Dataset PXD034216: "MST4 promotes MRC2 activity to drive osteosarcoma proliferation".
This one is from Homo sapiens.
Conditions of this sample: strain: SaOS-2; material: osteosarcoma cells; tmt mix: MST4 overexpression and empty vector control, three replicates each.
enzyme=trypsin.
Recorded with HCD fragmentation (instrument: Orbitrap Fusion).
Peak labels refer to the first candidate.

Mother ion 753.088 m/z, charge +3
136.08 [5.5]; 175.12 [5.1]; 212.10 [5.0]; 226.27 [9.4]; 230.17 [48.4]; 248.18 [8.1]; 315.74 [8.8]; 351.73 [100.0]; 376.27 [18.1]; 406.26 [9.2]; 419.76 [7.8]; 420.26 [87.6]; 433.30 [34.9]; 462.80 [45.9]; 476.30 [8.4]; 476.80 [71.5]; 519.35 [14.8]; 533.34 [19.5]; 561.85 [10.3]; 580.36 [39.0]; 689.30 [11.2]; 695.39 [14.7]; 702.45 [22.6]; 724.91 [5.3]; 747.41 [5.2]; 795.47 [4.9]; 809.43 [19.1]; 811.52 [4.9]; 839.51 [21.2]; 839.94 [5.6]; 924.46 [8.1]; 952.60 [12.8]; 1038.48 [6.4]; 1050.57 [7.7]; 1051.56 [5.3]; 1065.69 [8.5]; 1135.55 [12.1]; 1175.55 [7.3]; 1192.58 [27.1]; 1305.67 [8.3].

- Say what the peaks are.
  - y1, 376.27
- y2, 433.30
- y3, 580.36
- y4, 695.39
- y5, 809.43
- y6, 924.46
- y8, 1135.55
- y9, 1192.58
- y10, 1305.67
- b2, 702.45
- b2++, 351.73
- b3, 839.51
- b3++, 420.26
- b4, 952.60
- b4++, 476.80
- b5, 1065.69
- b5++, 533.34
- b6++, 561.85
- b9++, 724.91
- y9-NH3, 1175.55
- a3, 811.52
- parent-NH3+++, 747.41
- internal PN, 212.10
- whole tag, 230.17

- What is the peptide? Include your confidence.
  (tmt)-K(tmt)DHLIGPNDNDFGK(tmt), probability 99%

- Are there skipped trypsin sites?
  1; cleavage was missed after K1.